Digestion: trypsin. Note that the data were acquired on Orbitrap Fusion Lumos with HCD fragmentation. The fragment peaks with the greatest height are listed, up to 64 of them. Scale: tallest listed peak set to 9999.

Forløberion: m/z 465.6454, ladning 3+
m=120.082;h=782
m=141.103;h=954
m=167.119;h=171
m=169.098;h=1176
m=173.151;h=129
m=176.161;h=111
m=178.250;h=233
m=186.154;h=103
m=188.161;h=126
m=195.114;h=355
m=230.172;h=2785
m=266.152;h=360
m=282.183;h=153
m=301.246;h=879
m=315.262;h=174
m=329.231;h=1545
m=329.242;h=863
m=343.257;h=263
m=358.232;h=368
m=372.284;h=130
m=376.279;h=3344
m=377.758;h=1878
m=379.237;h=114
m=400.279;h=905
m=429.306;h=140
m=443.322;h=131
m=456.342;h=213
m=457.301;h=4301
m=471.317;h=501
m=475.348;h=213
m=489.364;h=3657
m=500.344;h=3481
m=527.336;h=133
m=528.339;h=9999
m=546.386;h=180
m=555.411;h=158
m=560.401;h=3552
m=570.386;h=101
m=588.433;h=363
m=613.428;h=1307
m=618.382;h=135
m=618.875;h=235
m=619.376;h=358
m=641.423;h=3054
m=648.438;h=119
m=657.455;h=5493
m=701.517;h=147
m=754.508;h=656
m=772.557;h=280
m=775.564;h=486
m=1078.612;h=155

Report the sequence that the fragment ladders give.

From precursor m/z 465.6454 and charge 3+, the neutral mass comes to 1393.914 Da.

The y series is read from the C-terminus and starts from water plus a proton (19.018):
y1 376.279: +357.261 = K(+229.16)
y2 489.364: +113.085 = L/I
y3 560.401: +71.037 = A
y4 657.455: +97.054 = P
y5 754.508: +97.053 = P
What remains between the final y ion and the whole peptide (MH+)? 640.41 = residues left unassigned

b fragments, read from the N-terminus, starting with one proton (1.007):
b1 329.242: +328.235 = V with the terminal +229.16
b2 400.279: +71.037 = A
b3 457.301: +57.022 = G
b4 528.339: +71.038 = A
b5 641.423: +113.084 = L/I

The matching sequence is (tmt)-VAGAIPPALK(tmt), which has a calculated mass of 1393.906 Da. Telling L from I takes more than these masses.

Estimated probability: 99%
Fragment matches: 141.10 internal PA-CO | 167.12 internal PP-CO | 169.10 internal PA | 195.11 internal PP | 230.17 tag ion | 266.15 internal PPA | 282.18 internal AIP | 301.25 a1 | 329.23 y4++ | 329.24 b1 | 372.28 a2 | 376.28 y1 | 377.76 y5++ | 379.24 internal AIPP | 400.28 b2 | 429.31 a3 | 457.30 b3 | 489.36 y2 | 500.34 a4 | 528.34 b4 | 560.40 y3 | 613.43 a5 | 641.42 b5 | 657.46 y4 | 754.51 y5